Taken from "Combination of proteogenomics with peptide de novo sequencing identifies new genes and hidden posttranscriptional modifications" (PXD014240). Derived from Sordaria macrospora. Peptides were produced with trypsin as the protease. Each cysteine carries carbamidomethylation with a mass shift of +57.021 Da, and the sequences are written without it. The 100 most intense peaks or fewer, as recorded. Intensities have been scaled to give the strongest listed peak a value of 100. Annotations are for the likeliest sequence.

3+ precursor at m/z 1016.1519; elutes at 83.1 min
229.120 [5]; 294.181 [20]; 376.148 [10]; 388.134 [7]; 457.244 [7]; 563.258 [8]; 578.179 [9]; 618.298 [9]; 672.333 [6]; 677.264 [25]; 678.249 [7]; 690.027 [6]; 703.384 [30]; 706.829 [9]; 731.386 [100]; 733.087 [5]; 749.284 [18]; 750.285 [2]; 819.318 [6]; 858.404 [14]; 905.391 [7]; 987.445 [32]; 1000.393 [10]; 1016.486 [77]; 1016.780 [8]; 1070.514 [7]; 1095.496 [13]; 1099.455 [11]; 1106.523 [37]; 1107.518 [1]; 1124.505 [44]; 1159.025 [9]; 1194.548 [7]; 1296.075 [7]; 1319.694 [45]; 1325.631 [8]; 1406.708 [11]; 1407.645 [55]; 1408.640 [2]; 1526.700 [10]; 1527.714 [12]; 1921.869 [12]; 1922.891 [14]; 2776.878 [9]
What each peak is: 294.181 [y2+ +FK]; 457.244 [y3+ +Y]; 672.333 [y5+ +TN]; 858.404 [y6+ +W]; 987.445 [y7+ +E]; 1124.505 [y8+ +H]; 1526.700 [y12+]; 618.298 [b5+]; 731.386 [b6+ +I]; 1106.523 [b9+ +PYD]; 1407.645 [b12+ +SVD]; 703.384 [a6+]; 376.148 [PYD internal]; 1107.518 [b9+ isotope]; 1408.640 [b12+ isotope]; 1527.714 [y12+ isotope]
Peptide matches:
1. AREFNIPYDSVDIDSTVHEWTNYFK, probable, 90%
Molecular formula: C139H196N34O44; Calculated mass: 3045.4145 Da; Intensity explained: 52%; Bonds covered: 11 of 24; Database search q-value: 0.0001; Protein match: Galactokinase (SMACR_03772, A0A8S8ZGU7); Residues: 105-129; Residues whose order the peaks leave open: A1-N5, P7-D9, S10-D12, D14-V17, T21-N22, F24-K25